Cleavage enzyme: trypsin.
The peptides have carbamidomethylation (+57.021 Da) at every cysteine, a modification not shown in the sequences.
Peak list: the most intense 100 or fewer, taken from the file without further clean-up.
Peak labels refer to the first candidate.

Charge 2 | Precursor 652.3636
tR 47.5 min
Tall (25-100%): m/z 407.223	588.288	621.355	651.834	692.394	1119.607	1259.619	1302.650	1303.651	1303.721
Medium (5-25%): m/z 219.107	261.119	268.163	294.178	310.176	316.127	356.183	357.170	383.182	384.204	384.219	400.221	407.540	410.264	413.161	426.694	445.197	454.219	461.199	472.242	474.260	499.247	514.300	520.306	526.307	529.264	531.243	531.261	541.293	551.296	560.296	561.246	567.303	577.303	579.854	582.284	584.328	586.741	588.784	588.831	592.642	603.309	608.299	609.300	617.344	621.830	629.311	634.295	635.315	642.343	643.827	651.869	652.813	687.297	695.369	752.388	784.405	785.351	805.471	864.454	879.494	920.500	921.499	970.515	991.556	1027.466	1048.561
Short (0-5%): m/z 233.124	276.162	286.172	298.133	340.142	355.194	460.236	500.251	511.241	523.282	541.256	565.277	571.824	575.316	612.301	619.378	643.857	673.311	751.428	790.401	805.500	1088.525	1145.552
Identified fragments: [(268.163, "IAT-H2O internal"), (286.172, "IAT internal"), (310.176, "y2"), (384.219, "b5"), (407.223, "y3"), (499.247, "b6"), (500.251, "b6 M+1"), (520.306, "y4"), (551.296, "y11-H2O++"), (560.296, "y11++"), (621.355, "y5"), (643.857, "prec-NH3++"), (692.394, "y6"), (784.405, "b9"), (805.471, "y7"), (879.494, "b10-H2O"), (920.500, "y8"), (921.499, "y8 M+1"), (991.556, "y9"), (1048.561, "y10"), (1119.607, "y11"), (1303.721, "prec")]
Sequence: ALAGADIATIPYK
ID confidence: very strong, 99%
Theoretical neutral mass: 1302.7184 Da
Error: -4.4 ppm
Share of listed intensity explained: 35%
Bonds covered: 10 of 12
Order taken from the database: A1-L2, Y12-K13